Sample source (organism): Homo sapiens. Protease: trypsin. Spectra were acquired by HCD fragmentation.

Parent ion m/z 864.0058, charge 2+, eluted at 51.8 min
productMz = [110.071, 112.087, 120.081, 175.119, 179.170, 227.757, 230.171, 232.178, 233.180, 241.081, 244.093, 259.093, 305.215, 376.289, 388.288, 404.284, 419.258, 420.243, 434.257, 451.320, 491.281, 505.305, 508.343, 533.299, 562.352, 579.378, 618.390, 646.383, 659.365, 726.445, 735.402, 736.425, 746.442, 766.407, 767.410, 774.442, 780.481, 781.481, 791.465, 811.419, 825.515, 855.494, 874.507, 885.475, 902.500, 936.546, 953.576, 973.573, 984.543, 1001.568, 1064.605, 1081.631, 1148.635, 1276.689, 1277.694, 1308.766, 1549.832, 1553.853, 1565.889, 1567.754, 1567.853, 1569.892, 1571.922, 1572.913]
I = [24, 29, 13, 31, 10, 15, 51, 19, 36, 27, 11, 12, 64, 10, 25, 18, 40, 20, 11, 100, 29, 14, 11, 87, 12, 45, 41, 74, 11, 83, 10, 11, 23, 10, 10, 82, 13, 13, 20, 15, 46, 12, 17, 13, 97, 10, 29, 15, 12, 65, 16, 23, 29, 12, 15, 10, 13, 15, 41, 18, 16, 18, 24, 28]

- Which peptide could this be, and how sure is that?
  (tmtpro)-NNIQQVFQK(tmtpro) (0.99)

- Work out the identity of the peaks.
  y1 = 451.32, y2 = 579.38, y3 = 726.45, y4 = 825.52, y5 = 953.58, y6 = 1081.63, y8 = 1308.77, b1 = 419.26, b2 = 533.30, b3 = 646.38, b4 = 774.44, b5 = 902.50, b6 = 1001.57, b7 = 1148.64, b8 = 1276.69, y2-17 = 562.35, y5-17 = 936.55, y6-17 = 1064.61, b5-17 = 885.48, b6-17 = 984.54, a2 = 505.31, a3 = 618.39, a4 = 746.44, a5 = 874.51, a6 = 973.57, prec-17^2+ = 855.49, immonium F = 120.08, tag ion = 305.22, b8 isotope = 1277.69

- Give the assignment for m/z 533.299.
  The peak at m/z 533.299 comes from b2, that is, the first 2 residues (NN), charge 1+.